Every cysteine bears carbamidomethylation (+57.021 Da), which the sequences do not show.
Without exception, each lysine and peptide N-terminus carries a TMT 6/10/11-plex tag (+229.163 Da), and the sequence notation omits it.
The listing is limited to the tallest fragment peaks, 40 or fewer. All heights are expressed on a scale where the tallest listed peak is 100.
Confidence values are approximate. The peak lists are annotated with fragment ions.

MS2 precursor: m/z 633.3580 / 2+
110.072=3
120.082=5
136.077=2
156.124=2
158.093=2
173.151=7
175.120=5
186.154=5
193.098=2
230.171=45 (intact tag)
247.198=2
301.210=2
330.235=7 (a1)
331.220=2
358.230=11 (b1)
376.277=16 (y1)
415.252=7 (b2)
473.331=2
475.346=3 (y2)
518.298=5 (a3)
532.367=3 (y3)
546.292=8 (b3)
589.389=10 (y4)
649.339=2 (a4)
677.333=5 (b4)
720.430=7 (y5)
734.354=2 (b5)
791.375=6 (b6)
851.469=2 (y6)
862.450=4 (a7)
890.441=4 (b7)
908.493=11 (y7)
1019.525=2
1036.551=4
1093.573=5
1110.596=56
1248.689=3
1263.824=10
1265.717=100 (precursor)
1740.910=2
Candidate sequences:
* QGMMGGVK (prob. 0.99)
Chemical formula: C48[13C]8H98N12[15N]2O14S2
Theoretical neutral mass: 1264.7037 Da
Explained intensity: 68%
Bond coverage: 7 of 7
Protein match: Alpha/beta hydrolase (H16_A2213, Q0K9L1)
Protein positions: 184-191
Neutral mass: 1264.701 Da

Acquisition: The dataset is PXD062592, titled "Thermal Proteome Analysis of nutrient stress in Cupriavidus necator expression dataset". This one is from Cupriavidus necator H16. The sample: strain: H16; material: cells. Enzyme used for proteolysis: trypsin. Acquired on Q Exactive. Multiply charged fragments may be listed at their singly charged m/z, since the data were charge-deconvoluted.